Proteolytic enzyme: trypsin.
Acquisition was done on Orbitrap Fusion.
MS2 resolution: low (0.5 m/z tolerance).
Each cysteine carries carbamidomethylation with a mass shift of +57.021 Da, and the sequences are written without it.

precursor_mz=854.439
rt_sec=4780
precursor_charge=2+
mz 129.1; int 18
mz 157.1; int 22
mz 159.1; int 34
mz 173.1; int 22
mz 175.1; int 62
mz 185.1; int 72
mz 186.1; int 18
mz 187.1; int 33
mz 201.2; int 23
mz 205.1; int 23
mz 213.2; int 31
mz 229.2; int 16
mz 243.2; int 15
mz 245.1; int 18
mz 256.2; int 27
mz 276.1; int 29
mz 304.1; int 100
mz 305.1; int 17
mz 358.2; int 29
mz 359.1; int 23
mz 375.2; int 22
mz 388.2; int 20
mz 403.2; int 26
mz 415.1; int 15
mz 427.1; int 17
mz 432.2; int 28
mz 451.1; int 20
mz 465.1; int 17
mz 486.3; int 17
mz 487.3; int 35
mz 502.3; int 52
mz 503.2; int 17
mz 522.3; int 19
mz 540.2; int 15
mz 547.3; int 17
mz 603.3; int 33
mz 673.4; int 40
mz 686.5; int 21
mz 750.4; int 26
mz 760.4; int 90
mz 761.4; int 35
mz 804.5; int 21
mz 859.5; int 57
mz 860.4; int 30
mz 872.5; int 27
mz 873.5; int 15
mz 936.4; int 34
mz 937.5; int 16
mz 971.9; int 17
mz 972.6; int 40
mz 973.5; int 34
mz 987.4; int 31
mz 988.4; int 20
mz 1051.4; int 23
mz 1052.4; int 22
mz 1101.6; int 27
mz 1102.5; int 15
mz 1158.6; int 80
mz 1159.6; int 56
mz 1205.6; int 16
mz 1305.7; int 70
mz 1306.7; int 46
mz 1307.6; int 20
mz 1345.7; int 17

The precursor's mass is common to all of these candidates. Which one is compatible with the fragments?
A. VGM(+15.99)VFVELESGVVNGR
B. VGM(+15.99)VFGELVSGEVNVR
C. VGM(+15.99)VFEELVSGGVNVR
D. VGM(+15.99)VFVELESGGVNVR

Option B. Matched b and y ions: 7 for A, 14 for B, 10 for C and 9 for D.

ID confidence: secure, 99%
Peak assignments:
ion	m/z
a2	129.1
b2	157.1
y1	175.1
y2-H2O	256.2
a3	276.1
b3	304.1
a4	375.2
y3	388.2
b4	403.2
y4	487.3
a5	522.3
y6	673.4
y7	760.4
y7 M+1	761.4
y8	859.5
y8 M+1	860.4
y9	972.6
y10	1101.6
y10 M+1	1102.5
y11	1158.6
y11 M+1	1159.6
y12	1305.7
y12 M+1	1306.7